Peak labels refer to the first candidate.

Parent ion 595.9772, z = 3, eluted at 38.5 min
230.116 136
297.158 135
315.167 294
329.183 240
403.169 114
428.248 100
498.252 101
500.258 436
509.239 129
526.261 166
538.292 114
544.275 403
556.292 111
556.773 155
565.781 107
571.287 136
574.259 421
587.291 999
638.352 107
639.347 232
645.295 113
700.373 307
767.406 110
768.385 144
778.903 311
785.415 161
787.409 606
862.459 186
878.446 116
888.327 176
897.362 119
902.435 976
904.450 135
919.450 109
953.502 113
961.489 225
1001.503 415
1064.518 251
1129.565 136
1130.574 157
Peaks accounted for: 230.116 b2 | 297.158 LNS-H2O internal | 315.167 LNS internal | 329.183 SLQ internal | 428.248 LNSL internal | 500.258 y4 | 526.261 b5-H2O | 544.275 b5 | 556.773 y10-NH3^2+ | 587.291 y5 | 639.347 b6-H2O | 700.373 y6 | 767.406 b7-H2O | 768.385 b7-NH3 | 778.903 y14^2+ | 785.415 b7 | 787.409 y7 | 902.435 y8 | 1001.503 y9 | 1129.565 y10 | 1130.574 y10 isotope
Putative peptide: TQLNSLQVDSLSSTHR
Assignment confidence: 99%
Modifications: none; Elemental formula: C73H124N24O28; Calculated mass: 1784.9017 Da; Error: +4.5 ppm; Cleavages seen: 9 of 15; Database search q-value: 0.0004; Measured neutral mass: 1784.910 Da; Order not fixed by the main ion series: T1-Q2, L3-S5, S13-R16

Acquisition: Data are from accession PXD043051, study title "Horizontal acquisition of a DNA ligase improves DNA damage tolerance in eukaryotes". The biological source of the sample is Adineta vaga. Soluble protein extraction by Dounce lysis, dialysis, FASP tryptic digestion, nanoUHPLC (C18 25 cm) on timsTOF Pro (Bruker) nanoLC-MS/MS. Experimental condition: material: whole animal soluble protein extract. The peptides come from proteins digested with trypsin. The data come from timsTOF Pro.